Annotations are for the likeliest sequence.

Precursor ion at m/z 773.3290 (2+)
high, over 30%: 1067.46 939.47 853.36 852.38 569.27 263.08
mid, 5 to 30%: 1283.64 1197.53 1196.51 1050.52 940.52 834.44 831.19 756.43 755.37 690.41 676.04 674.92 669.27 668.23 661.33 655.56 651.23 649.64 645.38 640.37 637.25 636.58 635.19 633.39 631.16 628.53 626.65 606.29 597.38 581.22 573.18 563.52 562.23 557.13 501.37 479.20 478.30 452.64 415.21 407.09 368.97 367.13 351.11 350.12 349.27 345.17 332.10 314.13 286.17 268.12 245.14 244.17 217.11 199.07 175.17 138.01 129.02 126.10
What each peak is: y1 at 175.17, y2-H2O at 244.17, y2-NH3 or b2-H2O at 245.14, b2 at 263.08, b3-H2O at 332.10, y3 at 349.27, b3 at 350.12, b4 at 479.20, y5 at 569.27, y6 at 668.23, y7 at 755.37, y7 isotope at 756.43, y8-H2O at 834.44, y8 at 852.38, y8 isotope at 853.36, y9 at 939.47, y9 isotope at 940.52, y10-NH3 at 1050.52, y10 at 1067.46, y11 at 1196.51, b11 at 1197.53, y12 at 1283.64
Interpretation: M[+15.9949]DSEQSPSVGYSSR
Posterior probability: 99%
PTMs: oxidation on M1; Molecular formula: C61H96N18O27S; Theoretical neutral mass: 1544.6413 Da; Error: +1.4 ppm; Matched intensity: 51%; From protein: Endoribonuclease Dicer (Dicer1, Q8R418); Protein positions: 1275-1288; Precursor neutral mass: 1544.643 Da; Residues whose order the peaks leave open: M1-D2, G10-Y11

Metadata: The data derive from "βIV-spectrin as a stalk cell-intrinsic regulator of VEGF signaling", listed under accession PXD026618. The material is from Mus musculus. Recorded for this sample: material: endothelial cells. The instrument was Orbitrap Fusion Lumos. Expect fragment mass errors of up to 0.5 m/z.